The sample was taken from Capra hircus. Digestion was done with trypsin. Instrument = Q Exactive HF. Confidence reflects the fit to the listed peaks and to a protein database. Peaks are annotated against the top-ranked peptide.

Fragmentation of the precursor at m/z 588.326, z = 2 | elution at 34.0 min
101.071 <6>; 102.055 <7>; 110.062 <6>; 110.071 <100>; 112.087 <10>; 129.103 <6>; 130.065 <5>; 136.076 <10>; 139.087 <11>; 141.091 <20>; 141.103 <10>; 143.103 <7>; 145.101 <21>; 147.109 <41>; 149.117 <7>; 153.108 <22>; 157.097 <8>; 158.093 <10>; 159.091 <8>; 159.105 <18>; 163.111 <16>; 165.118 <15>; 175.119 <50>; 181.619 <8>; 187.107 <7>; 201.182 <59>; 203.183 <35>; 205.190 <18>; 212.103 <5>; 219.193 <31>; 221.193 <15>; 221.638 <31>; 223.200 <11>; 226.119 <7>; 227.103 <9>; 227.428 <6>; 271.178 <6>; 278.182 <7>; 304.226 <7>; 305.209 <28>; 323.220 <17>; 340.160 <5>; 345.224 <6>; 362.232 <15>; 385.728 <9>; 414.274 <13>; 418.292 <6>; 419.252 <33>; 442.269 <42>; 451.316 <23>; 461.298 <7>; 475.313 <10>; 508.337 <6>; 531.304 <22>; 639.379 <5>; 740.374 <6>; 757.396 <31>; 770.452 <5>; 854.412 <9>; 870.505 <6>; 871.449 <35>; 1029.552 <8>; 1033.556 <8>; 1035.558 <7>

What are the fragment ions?
102.055: imm E, 112.087: imm R-NH3, 158.093: y1-NH3, 159.091: imm W, 175.119: y1, 271.178: y2-NH3, 345.224: y3, 419.252: b1, 531.304: y4, 740.374: y6-NH3, 757.396: y6

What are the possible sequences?
- [+304.2054]-NPEWGLR 90%

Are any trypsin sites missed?
Missed cleavages: none.

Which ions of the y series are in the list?
y1, y3, y4 and y6.

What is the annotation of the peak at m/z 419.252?
Peak m/z 419.252 -> b1: the first residue (N), charge 1+.

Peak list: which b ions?
b1.